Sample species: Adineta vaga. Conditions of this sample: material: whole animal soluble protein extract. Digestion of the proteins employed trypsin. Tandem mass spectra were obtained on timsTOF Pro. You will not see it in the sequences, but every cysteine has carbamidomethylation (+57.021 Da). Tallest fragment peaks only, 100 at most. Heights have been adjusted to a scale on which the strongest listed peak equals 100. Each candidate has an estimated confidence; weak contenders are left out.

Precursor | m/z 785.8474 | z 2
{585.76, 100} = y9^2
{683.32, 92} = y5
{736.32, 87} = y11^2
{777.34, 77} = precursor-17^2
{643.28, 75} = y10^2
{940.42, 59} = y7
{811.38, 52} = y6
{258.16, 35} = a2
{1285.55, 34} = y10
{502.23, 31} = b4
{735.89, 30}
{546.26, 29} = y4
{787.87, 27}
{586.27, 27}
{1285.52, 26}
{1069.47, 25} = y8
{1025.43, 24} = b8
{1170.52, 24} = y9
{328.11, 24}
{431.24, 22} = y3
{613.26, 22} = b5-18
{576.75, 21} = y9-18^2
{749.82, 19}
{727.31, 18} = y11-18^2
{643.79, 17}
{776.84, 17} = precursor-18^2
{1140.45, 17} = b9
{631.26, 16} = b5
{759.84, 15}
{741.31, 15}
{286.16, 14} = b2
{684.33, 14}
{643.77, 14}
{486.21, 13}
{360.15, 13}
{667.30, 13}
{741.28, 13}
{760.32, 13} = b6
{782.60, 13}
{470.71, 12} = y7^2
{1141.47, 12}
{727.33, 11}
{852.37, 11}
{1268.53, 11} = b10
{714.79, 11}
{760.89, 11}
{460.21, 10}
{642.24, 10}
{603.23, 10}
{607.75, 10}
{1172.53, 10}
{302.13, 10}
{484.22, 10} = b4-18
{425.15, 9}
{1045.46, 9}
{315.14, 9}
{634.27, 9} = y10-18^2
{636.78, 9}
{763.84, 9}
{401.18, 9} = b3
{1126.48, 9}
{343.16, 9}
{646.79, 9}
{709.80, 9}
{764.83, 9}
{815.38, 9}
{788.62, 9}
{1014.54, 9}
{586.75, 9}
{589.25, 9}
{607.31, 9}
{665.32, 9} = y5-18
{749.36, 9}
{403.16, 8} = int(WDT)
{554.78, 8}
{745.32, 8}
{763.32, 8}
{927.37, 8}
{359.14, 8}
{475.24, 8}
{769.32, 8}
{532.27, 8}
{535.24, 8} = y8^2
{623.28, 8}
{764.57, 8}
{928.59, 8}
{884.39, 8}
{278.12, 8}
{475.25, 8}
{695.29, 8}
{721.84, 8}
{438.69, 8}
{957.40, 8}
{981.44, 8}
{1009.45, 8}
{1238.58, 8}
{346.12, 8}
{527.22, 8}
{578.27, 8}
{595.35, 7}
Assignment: VWDTEEQHDQQR
Posterior probability: 99%
Modifications: none; Elemental formula: C65H95N21O25; Theoretical neutral mass: 1569.6808 Da; Error: -0.4 ppm; Explained intensity: 56%; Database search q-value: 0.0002; Precursor neutral mass: 1569.680 Da